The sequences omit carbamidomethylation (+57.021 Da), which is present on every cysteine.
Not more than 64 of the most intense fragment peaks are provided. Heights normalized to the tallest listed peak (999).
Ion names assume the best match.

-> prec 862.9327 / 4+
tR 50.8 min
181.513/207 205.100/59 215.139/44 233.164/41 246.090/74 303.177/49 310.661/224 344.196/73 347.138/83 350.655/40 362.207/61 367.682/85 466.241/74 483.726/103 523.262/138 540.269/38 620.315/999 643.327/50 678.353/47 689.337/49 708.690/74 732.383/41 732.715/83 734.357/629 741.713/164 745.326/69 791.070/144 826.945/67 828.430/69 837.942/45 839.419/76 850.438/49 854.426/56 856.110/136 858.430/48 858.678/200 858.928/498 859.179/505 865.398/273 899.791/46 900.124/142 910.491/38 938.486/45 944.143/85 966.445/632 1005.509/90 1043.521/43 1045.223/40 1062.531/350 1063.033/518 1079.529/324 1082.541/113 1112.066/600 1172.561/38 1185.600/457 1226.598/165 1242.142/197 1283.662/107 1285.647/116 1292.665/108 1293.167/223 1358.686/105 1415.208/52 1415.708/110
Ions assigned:
303.177,y3
466.241,y4
523.262,y5
620.315,y6
310.661,y6++
734.357,y7
367.682,y7++
865.398,y8
966.445,y9
483.726,y9++
1079.529,y10
540.269,y10++
1226.598,y11
1082.541,y19++
1043.521,b9
1172.561,b10
1285.647,b11
643.327,b11++
1005.509,b17++
1062.531,b18++
708.690,b18+++
1112.066,b19++
741.713,b19+++
1185.600,b20++
1242.142,b21++
828.430,b21+++
1292.665,b22++
1415.208,b24++
1283.662,b22-H2O++
858.430,p-H2O++++
858.678,p-NH3++++
215.139,IT internal
246.090,MN internal
344.196,FIT-H2O internal
347.138,TMN internal
362.207,FIT internal
858.928,p-NH3++++ isotope
859.179,p-NH3++++ 2nd isotope
1063.033,b18++ isotope
1293.167,b22++ isotope
1415.708,b24++ isotope
Peptide: VKSFFFEGTELPLRPTCNVFITMNPGYAGR [0.90]
Calculated mass: 3447.7108 Da | Mass error: -2.6 ppm | Explained intensity: 84% | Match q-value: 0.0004 | Source protein: AAA+ ATPase domain-containing protein (CHLRE_16g685450v5, A0A2K3CUR8) | Protein positions: 1494-1523 | Taxon: Chlamydomonas reinhardtii | Precursor neutral mass: 3447.702 Da

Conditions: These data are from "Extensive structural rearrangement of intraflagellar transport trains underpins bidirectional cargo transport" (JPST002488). Sample origin: Chlamydomonas reinhardtii. Recorded for this sample: strain: CC-4422 (dhc1b-3, mt+); genotype: dhc1b-3 temperature-sensitive dynein-2 heavy chain mutant; material: cilia; treatment: 34 °C for 10 hours, in situ DSSO cross-linking; medium: Tris-acetate-phosphate (TAP); extract: DSSO cross-linked peptides, size exclusion chromatography fraction; fraction: SEC A4. Cleaved with trypsin. Run on Orbitrap Eclipse.